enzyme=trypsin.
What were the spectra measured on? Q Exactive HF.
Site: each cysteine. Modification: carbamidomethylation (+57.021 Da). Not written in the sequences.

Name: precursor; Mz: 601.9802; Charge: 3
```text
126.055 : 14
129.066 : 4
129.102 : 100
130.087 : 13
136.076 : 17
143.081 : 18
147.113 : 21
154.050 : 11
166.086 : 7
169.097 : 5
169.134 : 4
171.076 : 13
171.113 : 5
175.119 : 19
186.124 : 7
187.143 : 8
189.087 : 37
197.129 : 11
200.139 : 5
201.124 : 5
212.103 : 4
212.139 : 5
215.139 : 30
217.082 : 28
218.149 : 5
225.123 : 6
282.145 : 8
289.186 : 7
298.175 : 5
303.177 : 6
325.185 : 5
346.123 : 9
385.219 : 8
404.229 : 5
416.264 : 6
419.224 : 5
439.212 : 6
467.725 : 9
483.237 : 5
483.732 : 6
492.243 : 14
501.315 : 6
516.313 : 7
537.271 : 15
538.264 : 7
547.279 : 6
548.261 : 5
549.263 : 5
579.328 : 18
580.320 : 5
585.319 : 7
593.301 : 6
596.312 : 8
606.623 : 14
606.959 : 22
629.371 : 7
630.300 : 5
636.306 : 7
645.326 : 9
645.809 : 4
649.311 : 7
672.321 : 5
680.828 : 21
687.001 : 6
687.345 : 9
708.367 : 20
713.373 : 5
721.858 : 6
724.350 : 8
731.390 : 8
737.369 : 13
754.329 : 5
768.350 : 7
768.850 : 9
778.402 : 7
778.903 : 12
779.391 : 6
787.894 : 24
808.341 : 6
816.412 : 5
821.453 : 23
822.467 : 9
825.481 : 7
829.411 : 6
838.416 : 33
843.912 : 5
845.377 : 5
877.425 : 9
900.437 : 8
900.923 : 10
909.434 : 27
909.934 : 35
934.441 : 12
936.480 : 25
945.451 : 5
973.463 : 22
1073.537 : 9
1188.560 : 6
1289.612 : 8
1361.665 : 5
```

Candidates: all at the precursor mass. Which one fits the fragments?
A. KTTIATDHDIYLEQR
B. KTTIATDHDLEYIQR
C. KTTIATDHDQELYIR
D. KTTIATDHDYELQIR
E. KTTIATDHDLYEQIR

B, sequence KTTIATDHDLEYIQR. For the b and y ions, the match counts are 15 for A, 17 for B, 13 for C, 14 for D and 15 for E.

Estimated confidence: 99%
Fragment annotation:
Imm-Y: 136.076
y(1): 175.119
b(2)-H2O: 212.139
y(2): 303.177
y(3): 416.264
b(9)-H2O^2: 483.237
b(9)-NH3^2: 483.732
b(9)^2: 492.243
y(8)^2: 537.271
y(4): 579.328
y(10)-H2O^2: 636.306
y(11)-NH3^2: 672.321
y(11)^2: 680.828
y(5): 708.367
b(7): 731.390
y(12)^2: 737.369
y(13)^2: 787.894
y(6): 821.453
y(14)-H2O^2: 829.411
y(14)^2: 838.416
y(7): 936.480
y(8): 1073.537
y(9): 1188.560
y(10): 1289.612